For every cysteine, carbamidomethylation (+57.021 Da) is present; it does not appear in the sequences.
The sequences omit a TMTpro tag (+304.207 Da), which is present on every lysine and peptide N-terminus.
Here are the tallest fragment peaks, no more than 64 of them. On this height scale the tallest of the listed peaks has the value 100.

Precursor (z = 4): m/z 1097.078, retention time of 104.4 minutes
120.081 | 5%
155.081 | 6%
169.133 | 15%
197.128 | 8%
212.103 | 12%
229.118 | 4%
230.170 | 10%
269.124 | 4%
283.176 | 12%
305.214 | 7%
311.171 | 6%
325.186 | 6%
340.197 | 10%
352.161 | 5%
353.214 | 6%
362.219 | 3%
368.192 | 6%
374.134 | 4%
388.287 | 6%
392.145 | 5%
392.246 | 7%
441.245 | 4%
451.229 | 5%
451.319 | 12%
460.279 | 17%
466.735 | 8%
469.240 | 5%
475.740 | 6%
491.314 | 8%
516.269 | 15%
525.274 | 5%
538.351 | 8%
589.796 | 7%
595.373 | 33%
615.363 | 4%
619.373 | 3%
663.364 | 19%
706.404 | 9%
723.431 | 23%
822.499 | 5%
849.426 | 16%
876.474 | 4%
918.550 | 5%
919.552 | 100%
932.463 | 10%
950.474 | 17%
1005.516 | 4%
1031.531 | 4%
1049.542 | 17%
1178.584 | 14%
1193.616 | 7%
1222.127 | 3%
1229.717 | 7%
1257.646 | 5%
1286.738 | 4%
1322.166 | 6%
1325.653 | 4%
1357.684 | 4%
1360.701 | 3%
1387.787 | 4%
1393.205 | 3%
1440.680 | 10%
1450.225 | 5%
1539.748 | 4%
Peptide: SVGDGETVEFDVVEGEKGAEAANVTGPGGVPVQGSK (0.99)
Modifications: only the fixed ones | Theoretical neutral mass: 4384.2856 Da | Backbone bonds with an ion: 26 of 35 | Protein match: Y-box-binding protein 1 (YBX1, P67809) | Precursor neutral mass: 4384.283 Da
Interpreted peaks: 919.552 -> y6, 595.373 -> y3, 723.431 -> y4, 663.364 -> b4, 460.279 -> y6++, 1049.542 -> b8, 950.474 -> b7, 849.426 -> b6, 169.133 -> internal-VP-CO, 1178.584 -> b9, 212.103 -> internal-GPG, 451.319 -> y1, 1440.680 -> b11, 932.463 -> b7-H2O, 706.404 -> y4-NH3, 538.351 -> y2, 197.128 -> internal-VP, 491.314 -> b2, 392.246 -> b1, 1229.717 -> y10, 305.214 -> whole tag, 1193.616 -> b17++, 325.186 -> internal-PVQ, 353.214 -> y4-H2O++, 311.171 -> internal-PGGV, 155.081 -> internal-GP, 1322.166 -> b20++, 469.240 -> internal-PVQGS, 822.499 -> y5, 392.145 -> internal-EFD, 120.081 -> imm. F, 1450.225 -> b23++, 1257.646 -> b19++, 1286.738 -> y11, 1539.748 -> b12, 269.124 -> internal-GPGG, 374.134 -> internal-EFD-H2O, 229.118 -> internal-VE, 1357.684 -> b21++, 1031.531 -> b8-H2O, 615.363 -> y10++, 1325.653 -> b10, 1387.787 -> y12, 1222.127 -> b18++, 1393.205 -> b22++, 619.373 -> internal-GEK, 362.219 -> y4++

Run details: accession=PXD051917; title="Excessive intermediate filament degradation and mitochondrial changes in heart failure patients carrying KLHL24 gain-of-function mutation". Taxonomy: Homo sapiens. The study asks how a gain-of-function mutation in the ubiquitin ligase adaptor KLHL24 causes heart failure. It compares patient-derived induced pluripotent stem cell cardiomyocytes carrying the mutation with gene-repaired isogenic controls by TMT proteomics, and patient left ventricle tissue with control tissue by label-free proteomics. The protein sample was treated with trypsin for digestion. Precursors were fragmented using HCD; instrument: Orbitrap Exploris 480.